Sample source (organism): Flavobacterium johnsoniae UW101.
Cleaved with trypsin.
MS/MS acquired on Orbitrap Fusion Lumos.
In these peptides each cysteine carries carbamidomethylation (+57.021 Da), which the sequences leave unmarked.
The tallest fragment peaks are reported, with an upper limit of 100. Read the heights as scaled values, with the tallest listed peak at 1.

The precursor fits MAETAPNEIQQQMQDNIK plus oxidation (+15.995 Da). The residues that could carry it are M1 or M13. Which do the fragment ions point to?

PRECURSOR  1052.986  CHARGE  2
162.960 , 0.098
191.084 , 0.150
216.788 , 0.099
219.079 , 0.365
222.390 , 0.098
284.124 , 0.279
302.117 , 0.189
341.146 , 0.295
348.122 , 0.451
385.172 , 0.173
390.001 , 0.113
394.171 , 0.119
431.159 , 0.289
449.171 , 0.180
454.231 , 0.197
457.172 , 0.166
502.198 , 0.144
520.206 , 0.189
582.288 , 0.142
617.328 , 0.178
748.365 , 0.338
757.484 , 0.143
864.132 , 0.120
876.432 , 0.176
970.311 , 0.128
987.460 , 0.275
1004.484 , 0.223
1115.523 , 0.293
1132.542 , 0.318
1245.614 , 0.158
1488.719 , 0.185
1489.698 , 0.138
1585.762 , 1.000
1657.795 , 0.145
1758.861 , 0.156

The site is M1: M(ox)AETAPNEIQQQMQDNIK. Putting the modification on M1 matches b2 at 219.079, b3 at 348.122 and y13 at 1585.762; putting it on M13 does not.

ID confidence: secure, 99%
Annotation: y13 at 1585.762, b3 at 348.122, b2 at 219.079, y6 at 748.365, y9 at 1132.542, internal-PNE at 341.146, y9-NH3 at 1115.523, b4-H2O at 431.159, b3-CH4SO at 284.124, y8-NH3 at 987.460, y8 at 1004.484, internal-PNEI at 454.231, b5 at 520.206, y12 at 1488.719, b4 at 449.171, y5 at 617.328, y7 at 876.432, b4-CH4SO at 385.172, y10 at 1245.614, a2 at 191.084, b5-H2O at 502.198, internal-PNEIQ at 582.288